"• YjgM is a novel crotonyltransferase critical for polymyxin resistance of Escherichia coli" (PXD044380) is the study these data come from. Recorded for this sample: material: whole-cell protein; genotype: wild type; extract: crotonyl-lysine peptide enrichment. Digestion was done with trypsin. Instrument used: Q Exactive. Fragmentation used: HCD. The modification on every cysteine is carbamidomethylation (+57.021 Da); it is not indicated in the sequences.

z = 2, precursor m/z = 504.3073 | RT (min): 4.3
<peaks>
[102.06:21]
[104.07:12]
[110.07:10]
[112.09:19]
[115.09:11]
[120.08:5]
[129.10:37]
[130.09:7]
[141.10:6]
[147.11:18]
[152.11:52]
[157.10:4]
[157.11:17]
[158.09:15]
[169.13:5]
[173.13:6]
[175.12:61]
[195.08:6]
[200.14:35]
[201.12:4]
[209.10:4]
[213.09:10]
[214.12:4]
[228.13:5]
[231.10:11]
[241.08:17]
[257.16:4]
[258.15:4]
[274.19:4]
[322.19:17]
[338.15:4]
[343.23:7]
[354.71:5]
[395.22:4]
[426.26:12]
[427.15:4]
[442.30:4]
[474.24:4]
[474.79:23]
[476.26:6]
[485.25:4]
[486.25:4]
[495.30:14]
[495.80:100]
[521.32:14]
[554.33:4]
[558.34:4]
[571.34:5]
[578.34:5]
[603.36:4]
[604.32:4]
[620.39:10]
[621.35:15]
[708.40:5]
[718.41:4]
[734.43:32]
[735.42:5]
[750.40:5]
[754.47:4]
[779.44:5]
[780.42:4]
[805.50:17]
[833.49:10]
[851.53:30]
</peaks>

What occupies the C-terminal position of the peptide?
R, that is, arginine.

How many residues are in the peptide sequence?
Its length is 8 residues.

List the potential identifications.
RPK[Crotonyl]AVNVR (prob. 0.99)

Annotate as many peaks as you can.
112.09 → immonium R-NH3
157.11 → y1-H2O
158.09 → y1-NH3
175.12 → y1
257.16 → y2-NH3
274.19 → y2
426.26 → y7^2+
495.30 → prec-H2O^2+
495.80 → prec-NH3^2+
521.32 → b4
558.34 → y5
603.36 → b5-NH3
620.39 → b5
734.43 → b6
754.47 → y6
805.50 → a7
833.49 → b7